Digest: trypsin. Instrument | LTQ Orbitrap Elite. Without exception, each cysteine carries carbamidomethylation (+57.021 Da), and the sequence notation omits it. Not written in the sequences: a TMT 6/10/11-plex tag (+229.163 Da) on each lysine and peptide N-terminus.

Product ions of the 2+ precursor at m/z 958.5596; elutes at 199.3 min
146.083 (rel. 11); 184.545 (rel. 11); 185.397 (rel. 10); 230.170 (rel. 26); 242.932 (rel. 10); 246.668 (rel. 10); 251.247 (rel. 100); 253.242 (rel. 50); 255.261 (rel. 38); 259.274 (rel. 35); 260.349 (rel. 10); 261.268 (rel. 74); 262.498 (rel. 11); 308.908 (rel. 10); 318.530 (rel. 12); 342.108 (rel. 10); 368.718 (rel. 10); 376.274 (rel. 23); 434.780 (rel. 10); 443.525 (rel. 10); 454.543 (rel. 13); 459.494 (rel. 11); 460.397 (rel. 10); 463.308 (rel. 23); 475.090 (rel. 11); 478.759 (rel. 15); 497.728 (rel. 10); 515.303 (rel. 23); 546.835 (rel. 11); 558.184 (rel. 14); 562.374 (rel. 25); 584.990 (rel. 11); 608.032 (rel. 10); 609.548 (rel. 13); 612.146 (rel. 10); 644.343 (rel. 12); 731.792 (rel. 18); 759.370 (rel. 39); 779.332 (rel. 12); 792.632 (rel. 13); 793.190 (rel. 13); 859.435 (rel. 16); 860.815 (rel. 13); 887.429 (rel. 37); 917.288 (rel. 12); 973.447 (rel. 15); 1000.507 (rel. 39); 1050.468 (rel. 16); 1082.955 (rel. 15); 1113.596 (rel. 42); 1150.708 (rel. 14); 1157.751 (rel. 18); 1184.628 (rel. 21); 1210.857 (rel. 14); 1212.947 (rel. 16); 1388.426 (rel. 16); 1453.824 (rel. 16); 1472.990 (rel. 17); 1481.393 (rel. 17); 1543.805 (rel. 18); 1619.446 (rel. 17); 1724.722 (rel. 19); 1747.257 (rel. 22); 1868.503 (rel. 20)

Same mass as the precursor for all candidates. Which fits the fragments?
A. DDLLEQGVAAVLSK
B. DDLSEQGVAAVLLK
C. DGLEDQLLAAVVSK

C = DGLEDQLLAAVVSK. The b and y ion matches total 4 for A, 1 for B and 11 for C.

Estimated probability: 99%
Peak assignments: 230.170 (tag ion), 376.274 (y1), 463.308 (y2), 515.303 (b3), 562.374 (y3), 644.343 (b4), 759.370 (b5), 859.435 (a6), 887.429 (b6), 1000.507 (b7), 1113.596 (b8), 1157.751 (y9), 1184.628 (b9)